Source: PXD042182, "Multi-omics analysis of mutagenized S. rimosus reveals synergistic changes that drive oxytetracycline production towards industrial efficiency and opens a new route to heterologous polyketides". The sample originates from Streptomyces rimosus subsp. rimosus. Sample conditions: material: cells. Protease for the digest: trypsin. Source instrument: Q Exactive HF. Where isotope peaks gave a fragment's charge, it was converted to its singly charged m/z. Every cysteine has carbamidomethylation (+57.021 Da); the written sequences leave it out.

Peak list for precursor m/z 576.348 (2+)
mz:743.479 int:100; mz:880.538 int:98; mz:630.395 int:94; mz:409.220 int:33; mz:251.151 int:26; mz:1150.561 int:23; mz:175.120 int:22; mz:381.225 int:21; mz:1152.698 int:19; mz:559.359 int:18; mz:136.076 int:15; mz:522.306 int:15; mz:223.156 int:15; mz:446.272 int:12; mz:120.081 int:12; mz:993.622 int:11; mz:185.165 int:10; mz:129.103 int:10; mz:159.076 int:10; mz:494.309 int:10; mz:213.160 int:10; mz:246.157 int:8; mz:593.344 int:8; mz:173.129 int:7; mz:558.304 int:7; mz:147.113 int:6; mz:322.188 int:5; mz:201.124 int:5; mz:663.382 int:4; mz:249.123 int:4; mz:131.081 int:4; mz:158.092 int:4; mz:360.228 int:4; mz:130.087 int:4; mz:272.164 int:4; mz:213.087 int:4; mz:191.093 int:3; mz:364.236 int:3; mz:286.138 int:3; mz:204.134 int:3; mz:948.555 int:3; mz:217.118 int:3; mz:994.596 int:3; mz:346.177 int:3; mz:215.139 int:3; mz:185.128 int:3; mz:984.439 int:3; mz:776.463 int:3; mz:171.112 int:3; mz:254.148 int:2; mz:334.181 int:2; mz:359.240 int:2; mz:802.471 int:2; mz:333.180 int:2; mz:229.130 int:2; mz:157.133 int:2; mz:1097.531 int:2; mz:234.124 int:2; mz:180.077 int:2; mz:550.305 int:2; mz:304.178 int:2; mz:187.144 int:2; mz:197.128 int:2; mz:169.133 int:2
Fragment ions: 175.12 y1 +R, 246.16 y2 +A, 359.24 y3 +L, 446.27 y4 +S, 559.36 y5 +I, 630.40 y6 +A, 743.48 y7 +L, 880.54 y8 +H, 993.62 y9 +L, 159.08 b2 +SA, 272.16 b3 +L, 409.22 b4 +H, 522.31 b5 +L, 593.34 b6 +A, 158.09 y1-NH3, 229.13 y2-NH3, 254.15 b3-H2O, 131.08 a2, 381.23 a4, 494.31 a5, 157.13 internal AL-CO, 173.13 internal IS-CO, 185.13 internal AL, 201.12 internal IS, 223.16 internal LH-CO, 251.15 internal LH, 322.19 internal ALH, 364.24 internal LHL
What it could be: {"SALHLAISLAR": 0.99}
Elemental formula: C51H90N16O14 | Explained intensity: 74% | From protein: Formaldehyde dismutase (fdm1, A0ABY3YVS7) | Neutral mass: 1150.681 Da | Residues whose order the peaks leave open: S1-A2